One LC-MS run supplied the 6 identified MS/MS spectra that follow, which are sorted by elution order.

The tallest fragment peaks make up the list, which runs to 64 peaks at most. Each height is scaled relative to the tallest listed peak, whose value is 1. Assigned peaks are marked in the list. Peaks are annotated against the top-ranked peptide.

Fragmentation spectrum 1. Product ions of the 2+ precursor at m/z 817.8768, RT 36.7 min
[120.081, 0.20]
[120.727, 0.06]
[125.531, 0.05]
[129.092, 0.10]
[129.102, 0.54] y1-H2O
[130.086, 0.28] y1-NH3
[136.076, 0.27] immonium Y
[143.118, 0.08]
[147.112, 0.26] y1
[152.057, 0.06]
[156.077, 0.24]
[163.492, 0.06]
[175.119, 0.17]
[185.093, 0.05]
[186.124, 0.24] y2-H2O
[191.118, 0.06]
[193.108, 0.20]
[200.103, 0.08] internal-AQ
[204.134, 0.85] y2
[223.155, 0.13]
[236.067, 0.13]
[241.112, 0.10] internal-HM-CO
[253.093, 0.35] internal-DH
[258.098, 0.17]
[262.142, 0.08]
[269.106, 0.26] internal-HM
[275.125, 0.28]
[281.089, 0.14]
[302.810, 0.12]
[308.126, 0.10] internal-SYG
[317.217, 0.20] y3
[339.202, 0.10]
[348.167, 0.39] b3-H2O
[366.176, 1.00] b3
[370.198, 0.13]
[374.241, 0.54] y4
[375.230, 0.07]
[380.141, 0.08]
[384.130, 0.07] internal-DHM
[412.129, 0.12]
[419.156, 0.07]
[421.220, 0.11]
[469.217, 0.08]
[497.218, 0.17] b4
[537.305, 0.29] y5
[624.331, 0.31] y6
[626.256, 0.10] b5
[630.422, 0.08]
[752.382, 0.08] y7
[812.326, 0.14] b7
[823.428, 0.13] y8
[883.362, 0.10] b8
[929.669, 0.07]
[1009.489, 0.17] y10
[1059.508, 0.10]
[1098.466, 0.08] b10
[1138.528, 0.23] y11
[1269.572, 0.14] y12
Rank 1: IDHMEGEAQSYGLGK
Certainty: secure

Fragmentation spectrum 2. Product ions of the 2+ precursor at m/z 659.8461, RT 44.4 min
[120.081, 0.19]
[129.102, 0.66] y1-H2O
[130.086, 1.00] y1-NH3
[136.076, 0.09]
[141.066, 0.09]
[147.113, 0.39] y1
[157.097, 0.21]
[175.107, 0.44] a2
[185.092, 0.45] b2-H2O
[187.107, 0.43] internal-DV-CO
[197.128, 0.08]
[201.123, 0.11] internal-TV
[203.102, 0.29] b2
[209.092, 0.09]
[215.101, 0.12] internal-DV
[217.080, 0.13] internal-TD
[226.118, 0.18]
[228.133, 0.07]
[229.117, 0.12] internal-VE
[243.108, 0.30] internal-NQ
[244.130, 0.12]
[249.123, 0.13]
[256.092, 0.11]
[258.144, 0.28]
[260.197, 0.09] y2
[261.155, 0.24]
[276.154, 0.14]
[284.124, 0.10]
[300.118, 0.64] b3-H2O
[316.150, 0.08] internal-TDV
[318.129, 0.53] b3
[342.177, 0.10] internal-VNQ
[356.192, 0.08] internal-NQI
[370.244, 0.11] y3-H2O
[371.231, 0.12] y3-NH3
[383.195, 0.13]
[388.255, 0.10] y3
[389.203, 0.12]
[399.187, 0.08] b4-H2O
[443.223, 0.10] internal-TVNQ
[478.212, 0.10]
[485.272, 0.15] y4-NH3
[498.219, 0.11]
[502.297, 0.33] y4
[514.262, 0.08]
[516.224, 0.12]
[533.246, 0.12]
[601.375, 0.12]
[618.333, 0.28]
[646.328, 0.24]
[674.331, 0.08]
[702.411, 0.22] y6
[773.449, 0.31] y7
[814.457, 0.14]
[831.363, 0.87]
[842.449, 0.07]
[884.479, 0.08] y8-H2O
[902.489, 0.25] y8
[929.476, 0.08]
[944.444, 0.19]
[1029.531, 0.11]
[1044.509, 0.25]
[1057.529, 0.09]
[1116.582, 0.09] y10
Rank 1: TTDVEATVNQIK
Certainty: secure
Likely interfering peptide: DRFNIPVSDEK (2+), giving y2 276.154, y4 478.212, b4 533.246, b5 646.328, y6 674.331, b7 842.449, b8 929.476, b9 1044.509

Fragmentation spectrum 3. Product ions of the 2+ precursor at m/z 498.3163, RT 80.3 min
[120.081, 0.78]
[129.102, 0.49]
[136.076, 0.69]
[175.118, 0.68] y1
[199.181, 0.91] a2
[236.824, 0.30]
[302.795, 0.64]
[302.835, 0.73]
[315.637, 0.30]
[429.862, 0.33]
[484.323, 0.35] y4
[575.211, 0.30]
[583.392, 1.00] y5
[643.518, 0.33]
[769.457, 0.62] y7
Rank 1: LIADVPLVR
Certainty: secure

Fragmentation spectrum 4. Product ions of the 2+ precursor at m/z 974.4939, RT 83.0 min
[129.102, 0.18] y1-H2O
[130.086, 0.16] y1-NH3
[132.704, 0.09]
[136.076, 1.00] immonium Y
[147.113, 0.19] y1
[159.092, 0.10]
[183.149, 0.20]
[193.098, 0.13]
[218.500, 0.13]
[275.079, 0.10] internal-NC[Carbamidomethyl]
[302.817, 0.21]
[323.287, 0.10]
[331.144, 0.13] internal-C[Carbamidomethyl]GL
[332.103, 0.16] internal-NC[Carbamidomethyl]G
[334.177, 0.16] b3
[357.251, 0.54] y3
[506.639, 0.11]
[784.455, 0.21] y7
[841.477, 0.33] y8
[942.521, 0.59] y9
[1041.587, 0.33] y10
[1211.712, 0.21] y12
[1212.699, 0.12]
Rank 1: LGYENC[Carbamidomethyl]GLVTGPQTTPIK
Certainty: probable

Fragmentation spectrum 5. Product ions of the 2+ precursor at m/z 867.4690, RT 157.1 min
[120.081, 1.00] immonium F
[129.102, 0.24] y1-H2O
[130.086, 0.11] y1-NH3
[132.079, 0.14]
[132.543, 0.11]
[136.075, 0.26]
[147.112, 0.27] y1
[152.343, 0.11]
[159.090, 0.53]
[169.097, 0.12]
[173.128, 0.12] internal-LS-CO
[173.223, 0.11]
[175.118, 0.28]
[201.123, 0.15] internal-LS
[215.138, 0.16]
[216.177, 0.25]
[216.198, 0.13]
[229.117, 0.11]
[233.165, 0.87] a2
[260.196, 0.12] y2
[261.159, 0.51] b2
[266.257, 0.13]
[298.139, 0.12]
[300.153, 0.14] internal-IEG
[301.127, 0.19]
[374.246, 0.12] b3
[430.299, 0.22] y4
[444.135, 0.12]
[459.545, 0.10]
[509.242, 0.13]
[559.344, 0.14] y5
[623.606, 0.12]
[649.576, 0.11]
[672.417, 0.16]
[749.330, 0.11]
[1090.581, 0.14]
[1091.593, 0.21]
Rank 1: LFLSGDDSQVIEGLIK
Certainty: probable

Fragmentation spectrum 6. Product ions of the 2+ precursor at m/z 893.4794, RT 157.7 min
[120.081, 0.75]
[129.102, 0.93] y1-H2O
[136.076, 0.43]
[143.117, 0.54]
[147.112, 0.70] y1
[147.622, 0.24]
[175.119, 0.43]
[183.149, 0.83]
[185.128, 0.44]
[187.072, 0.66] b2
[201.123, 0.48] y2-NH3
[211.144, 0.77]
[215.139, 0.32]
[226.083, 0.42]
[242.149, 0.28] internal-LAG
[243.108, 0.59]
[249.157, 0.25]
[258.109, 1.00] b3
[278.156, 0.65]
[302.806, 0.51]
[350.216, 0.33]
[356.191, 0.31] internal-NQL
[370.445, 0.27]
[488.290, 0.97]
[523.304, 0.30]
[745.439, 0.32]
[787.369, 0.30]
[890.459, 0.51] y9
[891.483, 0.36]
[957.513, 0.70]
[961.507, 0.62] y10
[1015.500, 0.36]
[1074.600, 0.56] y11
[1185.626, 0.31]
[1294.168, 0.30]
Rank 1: GEAVNQLLAGMVSNALAK
Certainty: probable

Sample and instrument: The study covers Candida albicans and Proteus mirabilis HI4320. Sample details: strain: HI4320; medium: KBM cell culture medium; treatment: none (unconditioned medium); time: 5 h. Peptides were produced with trypsin as the protease. The data come from Q Exactive HF.